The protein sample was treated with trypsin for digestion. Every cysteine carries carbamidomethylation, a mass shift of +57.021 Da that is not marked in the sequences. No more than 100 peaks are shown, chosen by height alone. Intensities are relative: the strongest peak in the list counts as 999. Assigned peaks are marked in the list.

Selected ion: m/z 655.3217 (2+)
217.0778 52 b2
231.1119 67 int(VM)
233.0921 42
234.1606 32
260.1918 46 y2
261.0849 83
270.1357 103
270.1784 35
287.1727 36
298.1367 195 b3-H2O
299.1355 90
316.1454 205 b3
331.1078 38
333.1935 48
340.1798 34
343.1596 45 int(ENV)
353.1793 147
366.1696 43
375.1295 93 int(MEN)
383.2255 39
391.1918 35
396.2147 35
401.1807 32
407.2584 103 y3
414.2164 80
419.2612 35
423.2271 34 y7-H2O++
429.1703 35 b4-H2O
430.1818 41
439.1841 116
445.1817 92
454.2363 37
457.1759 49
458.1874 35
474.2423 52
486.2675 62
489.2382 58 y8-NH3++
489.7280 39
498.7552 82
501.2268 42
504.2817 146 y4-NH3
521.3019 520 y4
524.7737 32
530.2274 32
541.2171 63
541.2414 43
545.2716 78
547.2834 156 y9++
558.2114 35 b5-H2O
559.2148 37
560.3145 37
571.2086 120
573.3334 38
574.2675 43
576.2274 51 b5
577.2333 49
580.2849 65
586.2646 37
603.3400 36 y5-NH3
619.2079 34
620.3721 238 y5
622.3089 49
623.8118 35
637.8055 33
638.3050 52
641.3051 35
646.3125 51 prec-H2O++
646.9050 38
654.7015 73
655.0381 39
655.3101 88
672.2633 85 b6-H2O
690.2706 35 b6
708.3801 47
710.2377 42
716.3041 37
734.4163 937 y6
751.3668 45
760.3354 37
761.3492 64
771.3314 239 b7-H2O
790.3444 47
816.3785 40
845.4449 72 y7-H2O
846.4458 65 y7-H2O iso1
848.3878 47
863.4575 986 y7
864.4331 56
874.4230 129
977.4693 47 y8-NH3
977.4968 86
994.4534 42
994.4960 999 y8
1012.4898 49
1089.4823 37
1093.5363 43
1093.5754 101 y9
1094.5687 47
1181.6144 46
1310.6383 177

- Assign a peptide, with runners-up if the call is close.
  ESVMENVNFIK
How sure: 99%
Not ruled out: -

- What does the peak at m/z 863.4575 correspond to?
  The identity of the m/z 863.4575 peak is y7: the last 7 residues (ENVNFIK), charge 1+.

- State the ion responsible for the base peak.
  The peak at m/z 994.4960 is y8: the last 8 residues (MENVNFIK), charge 1+.

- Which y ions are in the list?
  y2, y3, y4, y5, y6, y7, y8 and y9.

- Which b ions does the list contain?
  b2, b3, b5 and b6.